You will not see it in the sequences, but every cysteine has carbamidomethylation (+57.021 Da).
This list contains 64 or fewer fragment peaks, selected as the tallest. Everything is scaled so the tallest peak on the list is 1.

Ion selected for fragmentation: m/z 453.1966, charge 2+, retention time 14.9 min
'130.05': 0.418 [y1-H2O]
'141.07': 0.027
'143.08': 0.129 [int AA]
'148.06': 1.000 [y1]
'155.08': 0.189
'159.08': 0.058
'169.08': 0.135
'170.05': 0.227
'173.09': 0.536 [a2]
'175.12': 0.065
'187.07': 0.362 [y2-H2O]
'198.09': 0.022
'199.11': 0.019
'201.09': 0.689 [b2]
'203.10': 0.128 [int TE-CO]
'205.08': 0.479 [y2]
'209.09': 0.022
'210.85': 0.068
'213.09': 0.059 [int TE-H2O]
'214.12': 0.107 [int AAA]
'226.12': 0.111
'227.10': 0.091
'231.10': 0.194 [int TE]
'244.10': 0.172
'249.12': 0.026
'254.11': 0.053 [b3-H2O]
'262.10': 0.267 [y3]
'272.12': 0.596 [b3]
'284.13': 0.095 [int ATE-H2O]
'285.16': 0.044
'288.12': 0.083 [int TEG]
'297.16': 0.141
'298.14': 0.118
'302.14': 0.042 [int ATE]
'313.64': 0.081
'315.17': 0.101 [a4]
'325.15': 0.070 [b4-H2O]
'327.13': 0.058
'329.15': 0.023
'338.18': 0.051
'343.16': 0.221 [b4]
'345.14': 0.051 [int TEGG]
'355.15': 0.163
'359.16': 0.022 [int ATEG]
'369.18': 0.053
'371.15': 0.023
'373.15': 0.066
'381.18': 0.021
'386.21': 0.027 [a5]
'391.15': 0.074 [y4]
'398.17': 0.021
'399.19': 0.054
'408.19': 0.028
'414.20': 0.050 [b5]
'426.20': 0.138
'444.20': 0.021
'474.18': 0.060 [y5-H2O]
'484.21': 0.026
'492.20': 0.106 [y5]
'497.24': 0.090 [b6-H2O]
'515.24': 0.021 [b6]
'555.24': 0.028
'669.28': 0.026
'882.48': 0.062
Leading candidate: AEAAATEGGE - 99%
Molecular formula: C35H56N10O18; Theoretical neutral mass: 904.3774 Da; Error: +1.4 ppm; Share of listed intensity explained: 71%; Bond coverage: 8 of 9; Precursor neutral mass: 904.379 Da

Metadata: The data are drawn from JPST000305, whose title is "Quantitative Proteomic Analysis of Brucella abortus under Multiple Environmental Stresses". Origin (species): Brucella abortus. The sample: strain: 104-M; material: cells. Cleavage enzyme: trypsin. The experiment used Q Exactive as its mass spectrometer.